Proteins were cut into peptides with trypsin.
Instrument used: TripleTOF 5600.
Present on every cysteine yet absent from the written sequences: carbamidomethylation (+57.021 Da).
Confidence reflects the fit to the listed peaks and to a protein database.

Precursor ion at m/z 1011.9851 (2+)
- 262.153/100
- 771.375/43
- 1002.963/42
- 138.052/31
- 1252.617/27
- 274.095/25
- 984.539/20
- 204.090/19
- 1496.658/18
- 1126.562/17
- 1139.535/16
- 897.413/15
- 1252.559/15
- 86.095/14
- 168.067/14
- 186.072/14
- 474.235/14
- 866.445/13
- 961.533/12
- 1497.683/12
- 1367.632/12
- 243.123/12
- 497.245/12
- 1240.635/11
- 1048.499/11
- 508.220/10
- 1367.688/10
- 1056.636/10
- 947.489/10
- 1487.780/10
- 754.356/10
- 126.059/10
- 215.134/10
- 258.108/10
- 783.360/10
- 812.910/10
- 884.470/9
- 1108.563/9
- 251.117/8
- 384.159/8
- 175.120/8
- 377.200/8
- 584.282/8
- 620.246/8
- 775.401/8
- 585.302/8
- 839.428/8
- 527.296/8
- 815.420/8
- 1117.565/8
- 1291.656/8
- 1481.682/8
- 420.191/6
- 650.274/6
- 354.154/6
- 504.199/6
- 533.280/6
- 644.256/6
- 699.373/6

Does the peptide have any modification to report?
No modification to report.

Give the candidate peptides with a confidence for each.
1) EQIREDILENQFMDSR | 99%

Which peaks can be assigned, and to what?
86.095 imm. L/I; 175.120 y1; 258.108 b2; 262.153 y2; 508.220 y4; 527.296 b4; 771.375 b6; 783.360 y6; 866.445 b7-H2O; 1002.963 precursor-H2O++; 1108.563 b9-H2O; 1126.562 b9; 1139.535 y9; 1240.635 b10; 1252.617 y10; 1367.632 y11; 1496.658 y12

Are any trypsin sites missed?
1, located after R4.

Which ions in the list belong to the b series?
b2, b4, b6, b9 and b10.

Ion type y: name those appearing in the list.
y1, y2, y4, y6, y9, y10, y11 and y12.

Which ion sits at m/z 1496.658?
The ion y12 accounts for m/z 1496.658: the last 12 residues (EDILENQFMDSR), charge 1+.